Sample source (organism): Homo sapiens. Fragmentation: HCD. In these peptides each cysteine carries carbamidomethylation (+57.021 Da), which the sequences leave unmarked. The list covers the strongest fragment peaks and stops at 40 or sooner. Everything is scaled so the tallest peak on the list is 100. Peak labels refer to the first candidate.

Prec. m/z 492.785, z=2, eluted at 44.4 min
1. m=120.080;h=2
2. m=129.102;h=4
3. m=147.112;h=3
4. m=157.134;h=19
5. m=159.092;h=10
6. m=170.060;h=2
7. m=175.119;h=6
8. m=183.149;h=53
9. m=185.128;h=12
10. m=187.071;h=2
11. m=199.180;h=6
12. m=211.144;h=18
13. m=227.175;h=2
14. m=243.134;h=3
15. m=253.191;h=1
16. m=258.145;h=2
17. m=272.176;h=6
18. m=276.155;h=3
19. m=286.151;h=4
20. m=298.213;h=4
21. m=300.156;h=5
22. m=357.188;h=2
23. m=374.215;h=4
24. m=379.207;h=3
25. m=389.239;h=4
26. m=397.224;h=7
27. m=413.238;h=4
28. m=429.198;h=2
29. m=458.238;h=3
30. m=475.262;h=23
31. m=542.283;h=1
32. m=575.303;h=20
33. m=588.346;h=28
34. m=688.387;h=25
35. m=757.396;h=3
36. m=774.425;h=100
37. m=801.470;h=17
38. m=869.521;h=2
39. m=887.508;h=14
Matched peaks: 175.119 (y1 +R) | 374.215 (y3 +AQ) | 475.262 (y4 +T) | 588.346 (y5 +I) | 774.425 (y6 +W) | 887.508 (y7 +I) | 211.144 (b2 +PI) | 397.224 (b3 +W) | 286.151 (y2-NH3) | 357.188 (y3-NH3) | 458.238 (y4-NH3) | 757.396 (y6-NH3) | 183.149 (a2) | 159.092 (immonium W)
Top hit: PIWITAQR, probability 0.99
Cleavages seen: 6 of 7
Protein match: Ectonucleotide pyrophosphatase/phosphodiesterase family member 7 (ENPP7, Q6UWV6)
Position in protein: 125-132